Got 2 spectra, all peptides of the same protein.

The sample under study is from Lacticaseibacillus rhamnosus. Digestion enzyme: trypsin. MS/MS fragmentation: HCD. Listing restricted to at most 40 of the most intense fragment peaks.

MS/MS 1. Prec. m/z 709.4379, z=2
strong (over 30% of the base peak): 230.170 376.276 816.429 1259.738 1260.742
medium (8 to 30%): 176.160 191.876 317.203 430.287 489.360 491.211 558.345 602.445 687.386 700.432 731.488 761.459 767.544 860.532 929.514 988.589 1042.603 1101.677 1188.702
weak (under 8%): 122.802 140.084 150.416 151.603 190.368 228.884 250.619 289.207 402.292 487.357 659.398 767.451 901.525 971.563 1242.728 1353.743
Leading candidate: [TMT6plex]-SIQEEIIK[TMT6plex]
Probability correct: 0.99
Also possible: none found
Peak assignments: {"230.170": "tag ion", "289.207": "a1", "317.203": "b1", "376.276": "y1", "402.292": "a2", "430.287": "b2", "489.360": "y2", "558.345": "b3", "602.445": "y3", "687.386": "b4", "700.432": "precursor-H2O^2+", "731.488": "y4", "816.429": "b5", "860.532": "y5", "901.525": "a6", "929.514": "b6", "971.563": "y6-NH3", "988.589": "y6", "1042.603": "b7", "1101.677": "y7"}

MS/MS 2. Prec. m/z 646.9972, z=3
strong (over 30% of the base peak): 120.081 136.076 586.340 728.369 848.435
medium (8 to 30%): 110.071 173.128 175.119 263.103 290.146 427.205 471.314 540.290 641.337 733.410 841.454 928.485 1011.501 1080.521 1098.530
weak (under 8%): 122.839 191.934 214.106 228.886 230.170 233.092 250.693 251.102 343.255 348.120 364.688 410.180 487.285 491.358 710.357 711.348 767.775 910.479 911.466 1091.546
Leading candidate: [TMT6plex]-IGADFDYSLSTLHDR
Probability correct: 0.99
Also possible: none found
Peak assignments: {"110.071": "H immonium", "120.081": "F immonium", "136.076": "Y immonium", "175.119": "y1", "214.106": "y3^2+", "230.170": "tag ion", "233.092": "YS-H2O internal", "251.102": "YS internal", "263.103": "DF internal", "290.146": "y2", "343.255": "b1", "364.688": "y6^2+", "410.180": "y3-NH3", "427.205": "y3", "471.314": "b3", "540.290": "y4", "586.340": "b4", "641.337": "y5", "710.357": "y6-H2O", "711.348": "y6-NH3", "728.369": "y6", "733.410": "b5", "841.454": "y7", "848.435": "b6", "910.479": "y8-H2O", "911.466": "y8-NH3", "928.485": "y8", "1011.501": "b7", "1080.521": "b8-H2O", "1091.546": "y9", "1098.530": "b8"}

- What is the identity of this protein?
  Elongation factor G (fusA, A0AAX0JZ08).

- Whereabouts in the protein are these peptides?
  IGADFDYSLSTLHDR (142-156), SIQEEIIK (683-690).

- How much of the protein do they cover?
  3%, that is 23 of 700 residues.